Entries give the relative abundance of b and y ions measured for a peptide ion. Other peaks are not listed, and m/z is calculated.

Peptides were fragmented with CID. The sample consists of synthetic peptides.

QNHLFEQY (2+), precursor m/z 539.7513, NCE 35
182.081 ... 210 (y1)
243.109 ... 20 (b2)
247.130 ... 40 (b4^2+)
310.140 ... 160 (y2)
380.168 ... 20 (b3)
385.185 ... 50 (b6^2+)
439.182 ... 100 (y3)
449.214 ... 999 (b7^2+)
475.722 ... 30 (y7^2+)
493.252 ... 110 (b4)
586.251 ... 80 (y4)
640.320 ... 220 (b5)
699.335 ... 20 (y5)
769.363 ... 270 (b6)
836.394 ... 70 (y6)
897.421 ... 340 (b7)

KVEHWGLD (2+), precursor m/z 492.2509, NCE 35
228.171 ... 30 (b2)
247.129 ... 120 (y2)
304.150 ... 40 (y3)
340.679 ... 40 (b5^2+)
357.213 ... 240 (b3)
369.190 ... 140 (b6^2+)
425.732 ... 999 (b7^2+)
428.203 ... 20 (y7^2+)
627.289 ... 190 (y5)
680.352 ... 230 (b5)
737.373 ... 190 (b6)
756.331 ... 130 (y6)
850.457 ... 70 (b7)
855.400 ... 220 (y7)

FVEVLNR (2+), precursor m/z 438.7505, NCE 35
175.119 ... 40 (y1)
247.144 ... 380 (b2)
289.162 ... 80 (y2)
365.216 ... 10 (y6^2+)
376.187 ... 130 (b3)
402.246 ... 200 (y3)
475.255 ... 90 (b4)
501.314 ... 200 (y4)
588.339 ... 40 (b5)
630.357 ... 999 (y5)
702.382 ... 10 (b6)
729.425 ... 20 (y6)

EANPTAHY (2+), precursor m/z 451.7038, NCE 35
182.081 ... 40 (y1)
201.087 ... 40 (b2)
294.642 ... 270 (y5^2+)
315.130 ... 70 (b3)
319.140 ... 120 (y2)
351.664 ... 270 (y6^2+)
390.177 ... 220 (y3)
491.225 ... 160 (y4)
588.278 ... 999 (y5)
702.321 ... 130 (y6)
721.326 ... 10 (b7)

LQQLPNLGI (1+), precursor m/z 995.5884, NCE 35
370.208 ... 30 (b3)
483.293 ... 80 (b4)
513.303 ... 999 (y5)
626.387 ... 140 (y6)
694.388 ... 70 (b6)
754.446 ... 170 (y7)
807.472 ... 859 (b7)
864.494 ... 310 (b8)
882.504 ... 60 (y8)